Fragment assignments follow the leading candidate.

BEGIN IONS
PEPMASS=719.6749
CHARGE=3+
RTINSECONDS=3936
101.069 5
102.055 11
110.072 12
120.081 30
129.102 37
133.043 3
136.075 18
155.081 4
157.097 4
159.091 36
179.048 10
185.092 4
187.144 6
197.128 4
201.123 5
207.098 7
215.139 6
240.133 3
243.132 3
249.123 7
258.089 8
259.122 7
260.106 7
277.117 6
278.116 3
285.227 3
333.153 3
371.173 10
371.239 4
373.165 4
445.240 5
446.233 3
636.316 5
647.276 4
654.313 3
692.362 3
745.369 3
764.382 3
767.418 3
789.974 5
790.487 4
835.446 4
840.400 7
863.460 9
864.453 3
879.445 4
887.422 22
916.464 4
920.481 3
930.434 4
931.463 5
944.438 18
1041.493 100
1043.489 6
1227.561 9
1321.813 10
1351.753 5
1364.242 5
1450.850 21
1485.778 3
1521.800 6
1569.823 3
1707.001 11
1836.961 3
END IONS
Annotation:
m/z 179.048: y1
m/z 278.116: y2
m/z 887.422: y7
m/z 944.438: y8
m/z 1041.493: y9
m/z 1227.561: y10
m/z 277.117: b2
m/z 647.276: b5
m/z 930.434: b8
m/z 260.106: y2-H2O
m/z 249.123: a2
m/z 155.081: internal PG
m/z 157.097: internal PS-CO
m/z 185.092: internal PS
m/z 197.128: internal PV
m/z 258.089: internal PC[+57.0215]
m/z 371.173: internal PC[+57.0215]L
m/z 102.055: E immonium
m/z 120.081: F immonium
m/z 133.043: C(cam) immonium
m/z 159.091: W immonium
Putative IDs:
  FEPC[+57.0215]LPSVWPGPC[+57.0215]RPVVC[+57.0215] | highly likely
Molecular formula: C97H145N25O25S3
Calculated mass: 2156.0006 Da
Mass error: +1.1 ppm
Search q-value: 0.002
Precursor neutral mass: 2156.003 Da

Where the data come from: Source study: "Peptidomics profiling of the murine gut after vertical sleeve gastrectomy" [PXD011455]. Sample species: Mus musculus. Experimental condition: extract: 80% acetonitrile supernatant, HLB solid phase extraction, reduced and alkylated peptides. The peptides were analyzed without enzymatic digestion. Mass spectrometer: Q Exactive.